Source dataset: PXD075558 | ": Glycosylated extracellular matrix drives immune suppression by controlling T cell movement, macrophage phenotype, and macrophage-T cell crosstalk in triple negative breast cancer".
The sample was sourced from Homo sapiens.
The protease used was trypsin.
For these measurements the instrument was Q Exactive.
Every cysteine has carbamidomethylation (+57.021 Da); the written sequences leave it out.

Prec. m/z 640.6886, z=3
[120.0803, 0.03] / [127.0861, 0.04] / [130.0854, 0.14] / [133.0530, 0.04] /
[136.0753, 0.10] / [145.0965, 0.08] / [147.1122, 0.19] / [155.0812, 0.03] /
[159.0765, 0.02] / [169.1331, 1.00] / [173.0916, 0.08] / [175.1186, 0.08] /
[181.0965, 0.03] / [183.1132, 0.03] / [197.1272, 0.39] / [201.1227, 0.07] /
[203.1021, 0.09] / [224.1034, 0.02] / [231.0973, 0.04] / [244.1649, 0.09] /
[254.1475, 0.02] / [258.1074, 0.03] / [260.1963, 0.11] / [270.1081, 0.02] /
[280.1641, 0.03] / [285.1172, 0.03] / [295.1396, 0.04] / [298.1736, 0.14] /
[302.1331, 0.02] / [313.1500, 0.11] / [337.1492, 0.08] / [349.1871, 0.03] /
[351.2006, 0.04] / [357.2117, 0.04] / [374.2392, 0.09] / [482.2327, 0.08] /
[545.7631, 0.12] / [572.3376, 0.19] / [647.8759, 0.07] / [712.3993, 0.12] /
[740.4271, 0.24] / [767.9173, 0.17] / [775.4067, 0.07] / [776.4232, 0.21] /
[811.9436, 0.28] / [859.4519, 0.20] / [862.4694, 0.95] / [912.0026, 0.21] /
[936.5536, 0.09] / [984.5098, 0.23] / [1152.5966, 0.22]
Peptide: PVTAQETTRPVPAPTNLK
Probability correct: 99%
Competing matches: n/a
Mods: none
Formula: C84H142N24O27
Error: -1.9 ppm
Intensity explained: 80%
Protein: Collagen alpha-1(XII) chain (COL12A1, Q99715)
Protein positions: 1645-1662
Protein's organism: Homo sapiens
Measured neutral mass: 1919.044 Da
Cleavage: one end was not made by the enzyme
Stretches of unproven order: T7-R9, P10-V11, P12-A13, P14-T15
Peak labels:
y1-17: 130.0854
int TA-28: 145.0965
y1: 147.1122
int TA-18: 155.0812
a2: 169.1331
int TA: 173.0916
int VT-18: 183.1132
b2: 197.1272
int VT: 201.1227
int TT: 203.1021
int ET: 231.0973
int QE: 258.1074
y2: 260.1963
b3-18: 280.1641
int PTN-18: 295.1396
b3: 298.1736
int PTN: 313.1500
b4-18: 351.2006
y3-17: 357.2117
y3: 374.2392
y5: 572.3376
y12(2+): 647.8759
y13(2+): 712.3993
y7: 740.4271
y14-17(2+): 767.9173
y14(2+): 776.4232
y15(2+): 811.9436
y16(2+): 862.4694
y17(2+): 912.0026
y9: 936.5536
b9: 984.5098